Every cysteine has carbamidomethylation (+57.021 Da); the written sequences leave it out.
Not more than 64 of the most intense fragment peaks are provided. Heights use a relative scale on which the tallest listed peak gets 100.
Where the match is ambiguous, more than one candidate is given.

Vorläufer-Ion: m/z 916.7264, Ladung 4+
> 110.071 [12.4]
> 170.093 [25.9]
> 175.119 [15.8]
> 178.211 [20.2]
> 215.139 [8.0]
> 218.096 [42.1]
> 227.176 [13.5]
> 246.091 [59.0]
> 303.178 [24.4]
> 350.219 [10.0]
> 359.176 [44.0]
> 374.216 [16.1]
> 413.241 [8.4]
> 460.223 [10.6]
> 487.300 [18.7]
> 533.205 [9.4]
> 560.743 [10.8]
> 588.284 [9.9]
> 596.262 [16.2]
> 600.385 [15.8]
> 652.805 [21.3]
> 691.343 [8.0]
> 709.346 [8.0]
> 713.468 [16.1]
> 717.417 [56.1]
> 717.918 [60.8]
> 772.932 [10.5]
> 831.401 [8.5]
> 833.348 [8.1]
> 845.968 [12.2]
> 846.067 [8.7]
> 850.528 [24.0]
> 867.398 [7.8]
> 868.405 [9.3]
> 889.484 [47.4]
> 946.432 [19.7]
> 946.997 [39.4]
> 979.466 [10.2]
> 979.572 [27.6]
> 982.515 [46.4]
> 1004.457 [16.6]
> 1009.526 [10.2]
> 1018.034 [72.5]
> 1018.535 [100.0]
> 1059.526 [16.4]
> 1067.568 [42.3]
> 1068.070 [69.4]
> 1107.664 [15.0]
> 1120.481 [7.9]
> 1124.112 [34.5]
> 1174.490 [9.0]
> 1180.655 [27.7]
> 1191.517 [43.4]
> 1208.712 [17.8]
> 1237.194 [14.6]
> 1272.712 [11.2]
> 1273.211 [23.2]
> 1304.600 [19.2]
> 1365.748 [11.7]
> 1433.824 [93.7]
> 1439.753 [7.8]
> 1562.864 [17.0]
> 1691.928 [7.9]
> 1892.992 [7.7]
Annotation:
| m/z | ion |
|---|---|
| 175.119 | y1 +R |
| 303.178 | y2 +Q |
| 374.216 | y3 +A |
| 487.300 | y4 +L |
| 600.385 | y5 +L |
| 713.468 | y6 +L |
| 850.528 | y7 +H |
| 979.572 | y8 +E |
| 1107.664 | y9 +K |
| 1208.712 | y10 +T |
| 1433.824 | y12 +PQ |
| 717.417 | y12 2+ |
| 1562.864 | y13 +E |
| 845.968 | y15 2+ +GA |
| 889.484 | y16 2+ +S |
| 1892.992 | y17 +D |
| 946.997 | y17 2+ |
| 982.515 | y18 2+ +A |
| 1018.034 | y19 2+ +A |
| 1067.568 | y20 2+ +V |
| 1124.112 | y21 2+ +L |
| 1180.655 | y22 2+ +L |
| 1237.194 | y23 2+ +I |
| 1272.712 | y24 2+ +A |
| 1365.748 | y26 2+ +DA |
| 246.091 | b2 +NM |
| 359.176 | b3 +I |
| 460.223 | b4 +T |
| 588.284 | b6 +GA |
| 1120.481 | b11 |
| 1191.517 | b12 +A |
| 1304.600 | b13 +I |
| 772.932 | y13-H2O 2+ |
| 1009.526 | y19-NH3 2+ |
| 1174.490 | b12-NH3 |
| 218.096 | a2 |
| 215.139 | internal IT |
| 227.176 | internal IL |
| 110.071 | Imm-H |
| 717.918 | y12 2+ 13C |
| 1018.535 | y19 2+ 13C |
| 1068.070 | y20 2+ 13C |
| 1273.211 | y24 2+ 13C |
Candidates:
1. NMITGAAQM(+15.99)DAAILLVAADSGAEPQTKEHLLLAQR | 99%
PTMs: oxidation on M9
Calculated mass: 3662.8760 Da
Mass error: +0.1 ppm
Explained intensity: 83%
Cleavages seen: 27 of 34

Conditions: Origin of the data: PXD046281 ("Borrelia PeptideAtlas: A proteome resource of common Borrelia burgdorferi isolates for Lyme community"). The sample was sourced from Borreliella burgdorferi. Conditions of this sample: run type: fraction series; strain: B31-5A4; extract: total proteome, high pH reversed-phase fractionation; fraction: fraction 7.